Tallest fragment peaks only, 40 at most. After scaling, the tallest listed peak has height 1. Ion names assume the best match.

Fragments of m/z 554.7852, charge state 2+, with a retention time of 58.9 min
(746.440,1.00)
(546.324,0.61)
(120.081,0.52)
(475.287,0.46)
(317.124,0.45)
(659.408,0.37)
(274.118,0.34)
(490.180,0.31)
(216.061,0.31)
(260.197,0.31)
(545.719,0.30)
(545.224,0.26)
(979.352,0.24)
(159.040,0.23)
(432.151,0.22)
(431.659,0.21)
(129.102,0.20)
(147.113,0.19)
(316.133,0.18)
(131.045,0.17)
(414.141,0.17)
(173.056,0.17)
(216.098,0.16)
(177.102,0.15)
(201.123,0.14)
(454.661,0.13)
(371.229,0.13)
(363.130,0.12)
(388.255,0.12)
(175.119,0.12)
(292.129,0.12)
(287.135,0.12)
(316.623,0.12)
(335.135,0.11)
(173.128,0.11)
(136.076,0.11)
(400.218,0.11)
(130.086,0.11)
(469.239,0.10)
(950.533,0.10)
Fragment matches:
immonium F: 120.081
y1-H2O: 129.102
y1-NH3: 130.086
a1: 131.045
y1: 147.113
b1: 159.040
int. SL-CO: 173.128
int. SL: 201.123
b2: 216.061
int. SQ: 216.098
y2: 260.197
int. GFS-H2O: 274.118
int. ASQ: 287.135
int. GFS: 292.129
a3: 335.135
b3: 363.130
y3-NH3: 371.229
y3: 388.255
int. LASQ: 400.218
b4-H2O: 432.151
y4: 475.287
y5: 546.324
y6: 659.408
y7: 746.440
y9: 950.533
Possible identities: {"[+43.0058]-DGFSLASQLK": 0.99}
PTMs: carbamylation on the N-terminus
Formula: C48H77N13O17
Calculated mass: 1107.5560 Da
Explained intensity: 68%
Bond coverage: 9 of 9
Protein match: Unconventional myosin-XVIIIa (MYO18A, Q92614)
Protein's organism: Homo sapiens
Measured neutral mass: 1107.556 Da

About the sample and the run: Source species: Homo sapiens. Recorded for this sample: clinical group: histologically normal; time: adult; material: CD4+ T cells; extract: basic reversed-phase peptide fractionation; method: basic reversed-phase fractionation, LTQ Orbitrap Elite; fraction: 07. Protease: trypsin. The fragments were produced by HCD.